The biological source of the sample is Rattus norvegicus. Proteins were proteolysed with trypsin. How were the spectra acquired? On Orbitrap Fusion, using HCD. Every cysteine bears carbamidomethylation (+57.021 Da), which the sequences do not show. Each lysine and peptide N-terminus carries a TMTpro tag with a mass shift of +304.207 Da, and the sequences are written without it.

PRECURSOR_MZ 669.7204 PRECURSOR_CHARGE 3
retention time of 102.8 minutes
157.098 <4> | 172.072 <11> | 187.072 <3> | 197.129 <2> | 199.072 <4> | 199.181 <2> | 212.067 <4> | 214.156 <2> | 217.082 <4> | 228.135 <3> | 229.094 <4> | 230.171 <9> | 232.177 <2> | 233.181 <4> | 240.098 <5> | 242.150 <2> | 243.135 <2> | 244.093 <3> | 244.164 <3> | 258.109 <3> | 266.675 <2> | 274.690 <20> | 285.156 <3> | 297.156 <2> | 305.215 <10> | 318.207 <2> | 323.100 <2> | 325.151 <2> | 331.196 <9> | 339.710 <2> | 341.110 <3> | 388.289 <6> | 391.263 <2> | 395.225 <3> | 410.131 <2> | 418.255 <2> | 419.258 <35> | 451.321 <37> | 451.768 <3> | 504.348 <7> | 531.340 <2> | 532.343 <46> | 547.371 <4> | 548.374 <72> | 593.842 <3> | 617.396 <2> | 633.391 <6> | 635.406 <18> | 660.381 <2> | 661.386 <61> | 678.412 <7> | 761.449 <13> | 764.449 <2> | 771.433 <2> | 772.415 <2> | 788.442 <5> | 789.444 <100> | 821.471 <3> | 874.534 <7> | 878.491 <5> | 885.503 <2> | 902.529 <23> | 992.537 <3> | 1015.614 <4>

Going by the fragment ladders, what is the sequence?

A neutral mass of 2006.139 Da follows from the precursor at m/z 669.7204 with charge 3+.

Beginning at water plus a proton (19.018), read the y ions from the C-terminus:
y1 451.321: +432.303 = K(+304.21)
y2 548.374: +97.053 = P
y3 635.406: +87.032 = S
y4 764.449: +129.043 = E
y5 821.471: +57.022 = G
y6 878.491: +57.020 = G
y7 992.537: +114.046 = N
Step from the last y ion to MH+: 1014.61 = a stretch of undetermined residues

In the b series, reading runs from the N-terminus and begins at a proton (1.007):
b1 419.258: +418.251 = N with the terminal +304.21
b2 532.343: +113.085 = L/I
b3 661.386: +129.043 = E
b4 789.444: +128.058 = Q
b5 902.529: +113.085 = L/I
b6 1015.614: +113.085 = L/I

For the matched peptide, NLEQILNGGESPK, the calculated mass is 2006.129 Da. Caveat: nothing in these steps tells L from I.

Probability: 0.99
Marked peaks: int NG (172.072), int GE (187.072), int ES-H2O (199.072), int QI-CO (214.156), int ES (217.082), int LN (228.135), int NGG (229.094), int EQ-H2O (240.098), int QI (242.150), int LE (243.135), int GGE (244.093), int EQ (258.109), y2^2 (274.690), int LNG (285.156), whole tag (305.215), y3^2 (318.207), a1 (391.263), b1 (419.258), y1 (451.321), a2 (504.348), b2 (532.343), y2 (548.374), y3-H2O (617.396), a3 (633.391), y3 (635.406), b3 (661.386), a4 (761.449), y4 (764.449), b4-H2O (771.433), b4-NH3 (772.415), b4 (789.444), y5 (821.471), a5 (874.534), y6 (878.491), b5-NH3 (885.503), b5 (902.529), y7 (992.537), b6 (1015.614)